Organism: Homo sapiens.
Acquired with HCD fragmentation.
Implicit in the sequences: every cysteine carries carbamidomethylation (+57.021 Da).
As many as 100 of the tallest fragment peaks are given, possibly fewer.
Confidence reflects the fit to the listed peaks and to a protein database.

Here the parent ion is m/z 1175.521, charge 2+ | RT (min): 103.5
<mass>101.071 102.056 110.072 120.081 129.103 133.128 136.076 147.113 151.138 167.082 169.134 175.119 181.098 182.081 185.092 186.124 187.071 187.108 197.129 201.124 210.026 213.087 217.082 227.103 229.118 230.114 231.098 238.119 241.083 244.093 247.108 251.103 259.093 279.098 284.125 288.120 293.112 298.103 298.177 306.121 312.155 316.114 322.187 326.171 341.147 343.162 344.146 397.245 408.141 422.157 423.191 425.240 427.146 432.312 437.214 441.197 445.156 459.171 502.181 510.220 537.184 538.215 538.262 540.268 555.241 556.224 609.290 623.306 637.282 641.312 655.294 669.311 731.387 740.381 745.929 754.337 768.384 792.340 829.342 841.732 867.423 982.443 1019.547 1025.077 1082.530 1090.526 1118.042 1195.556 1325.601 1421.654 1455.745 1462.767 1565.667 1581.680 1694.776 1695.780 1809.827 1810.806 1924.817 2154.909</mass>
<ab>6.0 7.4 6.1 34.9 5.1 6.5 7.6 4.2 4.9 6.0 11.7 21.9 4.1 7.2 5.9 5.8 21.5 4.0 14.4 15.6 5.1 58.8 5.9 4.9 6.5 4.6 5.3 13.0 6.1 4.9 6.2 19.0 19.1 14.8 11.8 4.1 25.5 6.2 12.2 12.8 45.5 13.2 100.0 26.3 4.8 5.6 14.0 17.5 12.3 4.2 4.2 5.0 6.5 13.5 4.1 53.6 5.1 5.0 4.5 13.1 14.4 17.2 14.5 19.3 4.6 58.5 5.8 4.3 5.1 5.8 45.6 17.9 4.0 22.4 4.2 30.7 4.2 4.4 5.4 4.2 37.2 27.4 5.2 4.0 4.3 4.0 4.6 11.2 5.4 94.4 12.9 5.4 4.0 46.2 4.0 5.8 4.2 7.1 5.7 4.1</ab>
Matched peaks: imm E at 102.056, imm F at 120.081, a2 at 169.134, y1 at 175.119, internal PD-28 at 185.092, b2 at 197.129, internal IS at 201.124, internal PD at 213.087, internal SE at 217.082, internal PE at 227.103, internal DI at 229.118, internal ET at 231.098, internal EN at 244.093, b3 at 312.155, y2 at 322.187, internal PDI at 326.171, internal PEN at 341.147, internal ENV at 343.162, internal DID at 344.146, a4 at 397.245, b4 at 425.240, y3 at 437.214, internal PDID at 441.197, internal DIDD at 459.171, y4 at 538.262, b5 at 540.268, internal PENVD at 555.241, internal PDIDD at 556.224, b6-18 at 637.282, b6 at 655.294, internal PDIDDI at 669.311, a7 at 740.381, y6 at 754.337, b7 at 768.384, y7 at 867.423, y8 at 982.443, y10 at 1195.556, y12 at 1421.654, y13 at 1581.680, y14 at 1694.776, y14+i at 1695.780, y16 at 1924.817
Proposed peptide: VPDIDDICPENVDISETDFR via the M+1 peak (prob. 0.90)
Calculated mass: 2348.0478 Da
Bonds covered: 15 of 19
Protein: Thrombospondin-1 (THBS1, P07996)
Taxon: Homo sapiens
Precursor neutral mass: 2349.027 Da (M+1 peak)